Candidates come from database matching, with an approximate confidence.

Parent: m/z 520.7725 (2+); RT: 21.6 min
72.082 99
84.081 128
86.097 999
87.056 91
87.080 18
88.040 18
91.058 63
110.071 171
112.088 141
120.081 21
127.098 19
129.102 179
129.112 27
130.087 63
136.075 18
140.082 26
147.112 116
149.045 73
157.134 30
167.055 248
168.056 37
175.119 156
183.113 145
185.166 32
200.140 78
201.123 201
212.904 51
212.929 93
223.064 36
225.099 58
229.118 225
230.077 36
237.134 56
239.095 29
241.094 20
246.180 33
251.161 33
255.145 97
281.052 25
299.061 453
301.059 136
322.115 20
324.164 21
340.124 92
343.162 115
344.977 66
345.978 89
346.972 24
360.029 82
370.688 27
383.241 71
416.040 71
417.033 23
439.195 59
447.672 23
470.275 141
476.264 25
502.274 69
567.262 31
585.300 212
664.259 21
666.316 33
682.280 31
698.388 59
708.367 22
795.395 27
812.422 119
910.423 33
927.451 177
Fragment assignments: 147.112 y_1 +K, 246.180 y_2 +V, 383.241 y_3 +H, 470.275 y_4 +S, 585.300 y_5 +D, 698.388 y_6 +I, 812.422 y_7 +N, 927.451 y_8 +N[+0.9840], 229.118 b_2 +LN[+0.9840], 343.162 b_3 +N, 129.102 y_1-H2O, 130.087 y_1-NH3, 795.395 y_7-NH3, 910.423 y_8-NH3, 201.123 a_2, 225.099 int. SH, 230.077 int. N[+0.9840]N, 237.134 int. HV, 322.115 int. DSH-H2O, 324.164 int. SHV, 340.124 int. DSH, 439.195 int. DSHV, 72.082 Imm-V, 84.081 Imm-K-NH3, 86.097 Imm-L/I, 87.056 Imm-N, 88.040 Imm-D, 110.071 Imm-H
Rank 1: LN[+0.9840]NIDSHVK
Estimated confidence: confident
Next best: none
PTMs: deamidation on N2 | Calculated mass: 1039.5298 Da | Error: +0.6 ppm | Matched intensity: 57% | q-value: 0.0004 | Protein match: C1q domain-containing protein (DPMN_184661, A0A9D4I7M0) | Species: Dreissena polymorpha | Neutral mass: 1039.530 Da

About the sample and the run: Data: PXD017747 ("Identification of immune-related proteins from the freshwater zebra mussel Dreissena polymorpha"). Material from Dreissena polymorpha was analysed. Peptides were produced with trypsin as the protease. Which instrument? Q Exactive HF.